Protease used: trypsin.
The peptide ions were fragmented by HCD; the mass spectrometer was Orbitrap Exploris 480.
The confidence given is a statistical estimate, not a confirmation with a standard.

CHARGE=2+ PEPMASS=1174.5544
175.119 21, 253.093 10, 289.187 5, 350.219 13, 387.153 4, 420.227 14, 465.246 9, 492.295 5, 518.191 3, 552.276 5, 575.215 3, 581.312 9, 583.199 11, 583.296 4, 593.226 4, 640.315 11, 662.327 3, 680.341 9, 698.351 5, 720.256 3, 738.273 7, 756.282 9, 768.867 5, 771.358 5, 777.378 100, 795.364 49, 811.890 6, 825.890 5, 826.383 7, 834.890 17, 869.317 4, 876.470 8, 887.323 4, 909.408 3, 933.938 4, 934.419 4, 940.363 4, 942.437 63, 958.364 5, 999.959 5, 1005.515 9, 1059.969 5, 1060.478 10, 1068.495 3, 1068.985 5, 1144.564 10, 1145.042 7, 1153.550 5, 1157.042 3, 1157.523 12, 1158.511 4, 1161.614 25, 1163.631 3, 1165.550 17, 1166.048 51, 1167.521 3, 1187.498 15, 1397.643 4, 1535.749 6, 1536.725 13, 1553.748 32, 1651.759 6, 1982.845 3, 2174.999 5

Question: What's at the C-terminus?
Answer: Arginine, i.e. R.

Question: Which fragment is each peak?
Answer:
ion	m/z
y1 +R	175.119
y4 +GLF	492.295
y7 +QQQ	876.470
y8 +E	1005.515
y9 +R	1161.614
y9++	581.312
y12 +NYD	1553.748
y12++	777.378
y13++ +N[+0.9840]	834.890
y15++ +SQ	942.437
y16++ +D	999.959
b3 +VIH	350.219
b4 +D	465.246
b5 +S	552.276
b6 +Q	680.341
b7 +N[+0.9840]	795.364
b8 +N	909.408
b10 +YD	1187.498
y12-H2O	1535.749
y12-NH3	1536.725
y12-NH3++	768.867
y13-NH3	1651.759
y13-H2O++	825.890
y13-NH3++	826.383
y17-NH3++	1059.969
b6-H2O	662.327
p-H2O++	1165.550
p-NH3++	1166.048
int. HD	253.093
y17-NH3++ isotope	1060.478

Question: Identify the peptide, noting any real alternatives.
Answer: VIHDSQN[+0.9840]NYDREQQQGLFR [99%]